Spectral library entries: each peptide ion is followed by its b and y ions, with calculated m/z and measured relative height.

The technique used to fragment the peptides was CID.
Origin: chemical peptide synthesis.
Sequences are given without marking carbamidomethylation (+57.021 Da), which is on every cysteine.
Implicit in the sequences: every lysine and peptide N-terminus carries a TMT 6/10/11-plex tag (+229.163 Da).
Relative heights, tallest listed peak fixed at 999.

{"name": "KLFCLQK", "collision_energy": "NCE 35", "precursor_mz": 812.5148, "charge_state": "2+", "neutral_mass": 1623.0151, "mz": [376.276, 504.334, 560.851, 587.428, 617.418, 624.881, 700.512, 777.449, 847.581, 924.517, 1007.611, 1037.602, 1120.695, 1248.754], "relInt": [500, 330, 70, 889, 290, 180, 330, 430, 340, 559, 180, 999, 340, 649], "label": ["y1", "y2", "b5 2+", "b1", "y3", "b6 2+", "b2", "y4", "b3", "y5", "b4", "y6", "b5", "b6"]}

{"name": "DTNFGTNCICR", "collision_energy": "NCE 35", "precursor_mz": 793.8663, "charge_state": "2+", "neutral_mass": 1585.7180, "mz": [335.150, 345.197, 440.692, 446.245, 448.234, 514.226, 560.288, 571.247, 608.264, 621.771, 707.356, 722.307, 764.378, 823.355, 865.425, 880.376, 979.468, 1027.445, 1139.499, 1141.488, 1242.535, 1252.583, 1412.614], "relInt": [30, 689, 10, 90, 30, 20, 360, 80, 110, 20, 360, 150, 340, 130, 160, 390, 180, 260, 170, 220, 999, 210, 240], "label": ["y2", "b1", "y7 2+", "b2", "y3", "y8 2+", "b3", "y9 2+", "y4", "y10 2+", "b4", "y5", "b5", "y6", "b6", "y7", "b7", "y8", "b8", "y9", "y10", "b9", "b10"]}

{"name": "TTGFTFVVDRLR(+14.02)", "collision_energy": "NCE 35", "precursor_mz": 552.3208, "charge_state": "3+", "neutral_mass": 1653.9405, "mz": [189.135, 229.664, 287.177, 302.219, 331.218, 336.711, 386.245, 432.266, 458.320, 459.780, 489.287, 510.303, 573.347, 583.838, 612.348, 636.355, 662.872, 672.415, 677.372, 733.914, 737.403, 771.484, 884.472, 983.540, 1082.608, 1197.635], "relInt": [160, 999, 30, 100, 30, 30, 60, 30, 130, 90, 130, 70, 40, 20, 120, 190, 190, 70, 559, 410, 330, 30, 250, 90, 20, 330], "label": ["y1", "y3 2+", "y4 2+", "y2", "b1", "y5 2+", "y6 2+", "b2", "y3", "y7 2+", "b3", "y8 2+", "y4", "y9 2+", "y10 2+", "b4", "y11 2+", "y5", "b10 2+", "b11 2+", "b5", "y6", "b6", "b7", "b8", "b9"]}

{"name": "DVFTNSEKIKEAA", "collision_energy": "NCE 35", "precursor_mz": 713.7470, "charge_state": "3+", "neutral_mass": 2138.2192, "mz": [345.197, 444.266, 559.371, 591.334, 623.892, 647.393, 667.408, 690.382, 692.382, 724.430, 746.924, 760.477, 774.953, 806.425, 848.488, 893.457, 898.022, 925.553, 990.074, 1022.499, 1117.734], "relInt": [432, 270, 648, 162, 162, 297, 297, 864, 378, 81, 243, 243, 297, 108, 621, 54, 999, 27, 54, 243, 54], "label": ["b1", "b2", "y6 2+", "b3", "y7 2+", "y4", "y8 2+", "b8 2+", "b4", "y9 2+", "b9 2+", "y5", "y10 2+", "b5", "y11 2+", "b6", "y12 2+", "b10 2+", "b11 2+", "b7", "y6"]}

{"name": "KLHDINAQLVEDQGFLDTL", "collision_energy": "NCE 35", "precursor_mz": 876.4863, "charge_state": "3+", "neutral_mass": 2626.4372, "mz": [419.289, 461.261, 476.803, 533.345, 587.428, 590.366, 608.329, 625.885, 665.350, 689.914, 746.456, 793.409, 795.990, 860.512, 908.436, 918.025, 952.598, 982.054, 1010.565, 1037.479, 1084.099, 1136.547, 1140.641, 1198.155, 1248.679, 1249.631, 1250.762, 1377.690, 1378.821], "relInt": [21, 21, 74, 42, 11, 84, 21, 105, 32, 284, 610, 189, 999, 231, 53, 610, 32, 536, 410, 84, 915, 42, 452, 284, 21, 21, 21, 11, 11], "label": ["b3 2+", "y4", "b4 2+", "b5 2+", "b1", "b6 2+", "y5", "b7 2+", "y6", "b8 2+", "b9 2+", "y7", "b10 2+", "b11 2+", "y8", "b12 2+", "b4", "b13 2+", "b14 2+", "y9", "b15 2+", "y10", "b16 2+", "b17 2+", "b18 2+", "y11", "b7", "y12", "b8"]}

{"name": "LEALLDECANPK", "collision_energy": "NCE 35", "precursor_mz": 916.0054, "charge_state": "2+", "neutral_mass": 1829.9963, "mz": [343.254, 376.276, 472.297, 473.328, 474.245, 543.334, 587.371, 588.300, 656.418, 658.409, 744.882, 769.502, 818.439, 884.529, 947.482, 1013.572, 1062.509, 1173.602, 1175.593, 1244.639, 1288.677, 1358.682, 1359.714, 1455.735, 1488.757], "relInt": [90, 130, 300, 909, 80, 290, 160, 20, 440, 110, 10, 360, 230, 999, 579, 230, 400, 120, 310, 170, 150, 679, 519, 20, 110], "label": ["b1", "y1", "b2", "y2", "y6 2+", "b3", "y3", "y8 2+", "b4", "y4", "y11 2+", "b5", "y5", "b6", "y6", "b7", "y7", "b8", "y8", "b9", "y9", "b10", "y10", "b11", "y11"]}

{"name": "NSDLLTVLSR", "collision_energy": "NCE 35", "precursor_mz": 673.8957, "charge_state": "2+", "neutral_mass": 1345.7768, "mz": [262.151, 344.213, 375.235, 431.245, 474.303, 546.272, 575.351, 659.356, 688.435, 772.440, 801.519, 873.488, 916.546, 972.556, 1003.578, 1085.640, 1172.672], "relInt": [20, 100, 40, 70, 60, 999, 80, 240, 70, 160, 869, 150, 70, 170, 150, 150, 110], "label": ["y2", "b1", "y3", "b2", "y4", "b3", "y5", "b4", "y6", "b5", "y7", "b6", "y8", "b7", "y9", "b8", "b9"]}

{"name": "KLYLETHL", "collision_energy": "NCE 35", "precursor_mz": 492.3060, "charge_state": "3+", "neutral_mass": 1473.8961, "mz": [269.161, 294.218, 350.760, 370.208, 432.291, 553.355, 603.879, 672.408], "relInt": [40, 20, 20, 120, 90, 809, 999, 150], "label": ["y2", "b1 2+", "b2 2+", "y3", "b3 2+", "b5 2+", "b6 2+", "b7 2+"]}

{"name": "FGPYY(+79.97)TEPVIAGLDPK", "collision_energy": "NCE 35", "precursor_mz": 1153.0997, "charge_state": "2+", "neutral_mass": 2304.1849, "mz": [376.276, 377.239, 434.260, 473.328, 588.355, 694.376, 701.440, 758.461, 829.498, 936.473, 937.406, 942.582, 964.984, 1038.453, 1138.703, 1167.496, 1267.746, 1363.617, 1368.794, 1476.701, 1547.739, 1604.760, 1717.844, 1832.871, 1871.939, 1928.961, 1929.924], "relInt": [50, 30, 20, 999, 30, 20, 10, 80, 90, 10, 30, 60, 10, 40, 100, 170, 30, 90, 20, 150, 120, 20, 70, 849, 10, 30, 30], "label": ["y1", "b1", "b2", "y2", "y3", "b4", "y4", "y5", "y6", "y14 2+", "b5", "y7", "y15 2+", "b6", "y9", "b7", "y10", "b9", "y11", "b10", "b11", "b12", "b13", "b14", "y14", "y15", "b15"]}

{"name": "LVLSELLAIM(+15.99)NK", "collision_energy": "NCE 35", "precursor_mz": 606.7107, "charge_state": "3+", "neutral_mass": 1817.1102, "mz": [319.181, 343.254, 375.723, 376.276, 411.241, 467.783, 490.319, 524.325, 555.407, 588.847, 637.354, 750.438, 771.481, 821.475, 884.565, 934.559, 997.649, 1068.687, 1181.771], "relInt": [178, 14, 342, 452, 315, 123, 766, 55, 68, 233, 999, 301, 96, 192, 192, 14, 274, 383, 110], "label": ["y3 2+", "b1", "y4 2+", "y1", "y5 2+", "y6 2+", "y2", "y7 2+", "b3", "y8 2+", "y3", "y4", "b5", "y5", "b6", "y6", "b7", "b8", "b9"]}

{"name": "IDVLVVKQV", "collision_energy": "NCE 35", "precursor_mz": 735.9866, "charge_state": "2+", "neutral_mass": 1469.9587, "mz": [343.254, 457.815, 458.281, 557.350, 603.403, 613.418, 670.434, 677.447, 702.471, 769.502, 801.540, 868.570, 914.624, 1013.692, 1128.719, 1225.828], "relInt": [240, 80, 999, 310, 390, 649, 470, 899, 440, 440, 380, 260, 410, 689, 390, 20], "label": ["b1", "y6 2+", "b2", "b3", "y3", "b7 2+", "b4", "b8 2+", "y4", "b5", "y5", "b6", "y6", "y7", "y8", "b7"]}

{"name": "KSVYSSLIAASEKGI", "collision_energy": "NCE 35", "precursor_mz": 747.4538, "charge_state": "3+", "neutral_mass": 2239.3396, "mz": [387.268, 468.800, 509.311, 512.316, 546.381, 555.832, 612.374, 668.916, 674.460, 675.424, 704.434, 739.953, 762.456, 773.529, 783.951, 833.493, 847.990, 904.530, 1017.614, 1055.130, 1110.656, 1223.740, 1336.824], "relInt": [30, 40, 10, 50, 200, 250, 739, 719, 20, 110, 999, 40, 280, 20, 150, 280, 110, 320, 120, 10, 10, 30, 30], "label": ["b3 2+", "b4 2+", "y8 2+", "b5 2+", "y3", "b6 2+", "b7 2+", "b8 2+", "b2", "y4", "b9 2+", "b10 2+", "y5", "b3", "y13 2+", "y6", "b12 2+", "y7", "y8", "b14 2+", "b6", "b7", "b8"]}

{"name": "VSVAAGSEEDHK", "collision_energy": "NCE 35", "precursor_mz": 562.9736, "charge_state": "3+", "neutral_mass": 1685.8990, "mz": [188.642, 257.171, 314.684, 329.239, 376.276, 379.206, 416.271, 443.727, 487.243, 513.335, 515.339, 551.272, 586.376, 628.362, 636.325, 656.323, 657.413, 679.841, 714.435, 757.404, 801.467, 886.447, 930.509, 973.479, 1030.500, 1059.552, 1101.537, 1172.574, 1174.579], "relInt": [20, 659, 300, 150, 999, 180, 70, 100, 200, 779, 390, 779, 529, 410, 50, 509, 460, 290, 380, 360, 220, 70, 230, 40, 50, 150, 20, 10, 340], "label": ["y1 2+", "y2 2+", "y3 2+", "b1", "y1", "y4 2+", "b2", "y5 2+", "y6 2+", "y2", "b3", "y8 2+", "b4", "y3", "y10 2+", "b11 2+", "b5", "y11 2+", "b6", "y4", "b7", "y5", "b8", "y6", "y7", "b9", "y8", "y9", "b10"]}

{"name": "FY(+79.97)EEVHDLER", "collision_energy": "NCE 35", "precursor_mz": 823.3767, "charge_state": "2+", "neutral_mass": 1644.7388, "mz": [304.162, 377.239, 384.704, 417.246, 513.746, 532.273, 557.744, 615.258, 620.268, 635.261, 669.331, 671.800, 736.321, 749.311, 768.400, 878.353, 897.442, 977.422, 1026.485, 1114.481, 1229.508, 1269.515, 1342.592, 1471.634], "relInt": [50, 300, 10, 729, 50, 250, 80, 340, 110, 40, 669, 150, 310, 350, 470, 539, 320, 589, 110, 320, 999, 460, 90, 320], "label": ["y2", "b1", "y6 2+", "y3", "y8 2+", "y4", "b6 2+", "b7 2+", "b2", "y9 2+", "y5", "b8 2+", "b9 2+", "b3", "y6", "b4", "y7", "b5", "y8", "b6", "b7", "y9", "b8", "b9"]}